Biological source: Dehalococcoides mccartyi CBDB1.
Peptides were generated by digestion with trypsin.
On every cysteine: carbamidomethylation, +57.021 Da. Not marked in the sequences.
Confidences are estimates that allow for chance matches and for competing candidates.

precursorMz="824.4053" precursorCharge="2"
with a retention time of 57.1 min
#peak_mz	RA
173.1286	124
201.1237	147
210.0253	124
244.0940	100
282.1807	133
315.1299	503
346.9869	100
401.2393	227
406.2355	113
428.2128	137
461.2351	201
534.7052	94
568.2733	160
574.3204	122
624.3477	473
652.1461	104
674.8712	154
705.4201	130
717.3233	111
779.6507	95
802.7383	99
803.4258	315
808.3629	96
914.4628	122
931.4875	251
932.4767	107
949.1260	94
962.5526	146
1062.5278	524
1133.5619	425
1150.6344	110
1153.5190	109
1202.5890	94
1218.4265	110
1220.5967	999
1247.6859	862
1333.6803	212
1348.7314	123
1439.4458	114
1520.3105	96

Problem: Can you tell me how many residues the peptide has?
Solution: Peptide length = 15 residues.

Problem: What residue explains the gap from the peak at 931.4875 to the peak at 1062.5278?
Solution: A difference of 131.0403 is observed; it matches methionine (M), residue mass 131.0405.

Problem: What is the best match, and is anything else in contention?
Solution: ADQLSAMQTQLDQAK [99%]

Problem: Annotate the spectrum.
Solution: y4 (461.24), y5 (574.32), y7 (803.43), y8 (931.49), y9 (1062.53), y10 (1133.56), y11 (1220.60), y12 (1333.68), b3 (315.13), b4 (428.21), b7 (717.32), y2-NH3 (201.12), y8-NH3 (914.46), y11-H2O (1202.59), b6-H2O (568.27), int. DQ (244.09)
Probably co-isolated: ISVTPTSGTVGTSITVK, 2+, precursor 824.46. Ions: b4 (401.24), y10 (962.55), y12 (1150.63), y13 (1247.69), y14 (1348.73)